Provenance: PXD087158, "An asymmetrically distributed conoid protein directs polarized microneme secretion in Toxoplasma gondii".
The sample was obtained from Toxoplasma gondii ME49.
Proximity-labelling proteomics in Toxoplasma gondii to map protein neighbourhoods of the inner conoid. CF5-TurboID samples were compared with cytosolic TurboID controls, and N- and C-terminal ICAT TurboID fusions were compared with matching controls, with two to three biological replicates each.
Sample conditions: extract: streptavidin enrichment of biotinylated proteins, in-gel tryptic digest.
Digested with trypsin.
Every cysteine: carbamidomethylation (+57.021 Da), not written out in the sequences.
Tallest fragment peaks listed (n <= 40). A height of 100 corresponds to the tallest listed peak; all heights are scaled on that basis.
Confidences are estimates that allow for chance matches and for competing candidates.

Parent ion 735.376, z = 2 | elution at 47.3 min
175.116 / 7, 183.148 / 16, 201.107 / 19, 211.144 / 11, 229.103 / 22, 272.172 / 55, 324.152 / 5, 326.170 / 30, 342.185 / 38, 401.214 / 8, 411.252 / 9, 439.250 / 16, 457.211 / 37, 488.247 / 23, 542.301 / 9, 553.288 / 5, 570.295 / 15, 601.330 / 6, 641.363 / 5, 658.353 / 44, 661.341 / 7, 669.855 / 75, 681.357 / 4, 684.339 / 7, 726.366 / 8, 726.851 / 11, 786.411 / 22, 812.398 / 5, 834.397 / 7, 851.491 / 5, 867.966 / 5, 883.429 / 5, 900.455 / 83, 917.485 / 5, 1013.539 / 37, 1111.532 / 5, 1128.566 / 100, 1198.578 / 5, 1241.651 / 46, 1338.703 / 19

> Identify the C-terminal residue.
That is arginine (R).

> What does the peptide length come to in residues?
The peptide has 13 residues.

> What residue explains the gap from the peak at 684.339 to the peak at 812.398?
The difference is 128.059, which corresponds to glutamine (Q), residue mass 128.059.

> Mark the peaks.
272.17 -> y2, 401.21 -> y3, 488.25 -> y4, 601.33 -> y5, 658.35 -> y6, 786.41 -> y7, 900.46 -> y8, 1013.54 -> y9, 1128.57 -> y10, 1241.65 -> y11, 1338.70 -> y12, 669.86 -> y12++, 229.10 -> b2, 342.19 -> b3, 457.21 -> b4, 570.30 -> b5, 684.34 -> b6, 812.40 -> b7, 1198.58 -> b11, 883.43 -> y8-NH3, 1111.53 -> y10-NH3, 661.34 -> y12-NH3++, 201.11 -> a2, 542.30 -> a5, 726.37 -> prec-H2O++, 183.15 -> int. PI-CO, 211.14 -> int. PI, 326.17 -> int. PID, 681.36 -> int. PIDINQ

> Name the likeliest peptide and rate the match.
{"MPIDINQGISEPR": "99%"}

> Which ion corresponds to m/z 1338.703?
The peak at m/z 1338.703 is the ion y12, which here means the last 12 residues (PIDINQGISEPR), charge 1+.

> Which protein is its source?
Succinate--CoA ligase [ADP-forming] subunit beta, mitochondrial (TGME49_309752, A0A125YHZ4), residues 235 to 247.

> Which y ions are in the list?
y2, y3, y4, y5, y6, y7, y8, y9, y10, y11 and y12.

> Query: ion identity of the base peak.
That peak, m/z 1128.566, is y10: the last 10 residues (DINQGISEPR), charge 1+.